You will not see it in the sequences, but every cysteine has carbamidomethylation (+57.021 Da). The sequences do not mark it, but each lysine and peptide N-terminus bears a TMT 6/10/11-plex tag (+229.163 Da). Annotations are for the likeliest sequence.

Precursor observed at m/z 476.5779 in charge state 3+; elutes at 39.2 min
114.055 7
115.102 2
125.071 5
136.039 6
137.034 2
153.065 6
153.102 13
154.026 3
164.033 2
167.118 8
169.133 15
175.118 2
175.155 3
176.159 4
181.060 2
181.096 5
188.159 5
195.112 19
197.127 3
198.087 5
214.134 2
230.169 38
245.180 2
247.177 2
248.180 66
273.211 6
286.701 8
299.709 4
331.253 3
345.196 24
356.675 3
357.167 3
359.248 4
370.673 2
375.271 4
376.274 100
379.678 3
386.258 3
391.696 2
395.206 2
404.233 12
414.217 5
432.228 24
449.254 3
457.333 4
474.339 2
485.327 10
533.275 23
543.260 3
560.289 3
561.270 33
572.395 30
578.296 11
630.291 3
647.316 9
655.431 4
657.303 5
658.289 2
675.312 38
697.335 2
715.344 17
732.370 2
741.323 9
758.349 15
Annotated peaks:
376.274	y1 +K
572.395	y3 +PV
286.701	y3²⁺
345.196	b1 +D
432.228	b2 +S
561.270	b3 +E
675.312	b4 +N
359.248	y1-NH3
457.333	y2-H2O
655.431	y4-H3PO4
414.217	b2-H2O
543.260	b3-H2O
657.303	b4-H2O
658.289	b4-NH3
758.349	b5-H3PO4
404.233	a2
533.275	a3
647.316	a4
169.133	PV-CO internal
197.127	PV internal
230.169	intact tag
Sequence: DSENT(+79.97)PVK (prob. 0.99)
Theoretical neutral mass: 1426.7111 Da; Cleavages seen: 6 of 7; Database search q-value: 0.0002; Protein match: SWI/SNF complex subunit SMARCC1 (SMARCC1, Q92922); Taxon: Homo sapiens; Order not shown by the fragments: P6-V7

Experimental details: The sample was sourced from Homo sapiens. Sample conditions: material: biliary tract cancer cells; strain: KKU-100; time: 30 min; extract: Fe(III)-IMAC phosphopeptide enrichment. Digested with trypsin. Acquisition was done on Q Exactive.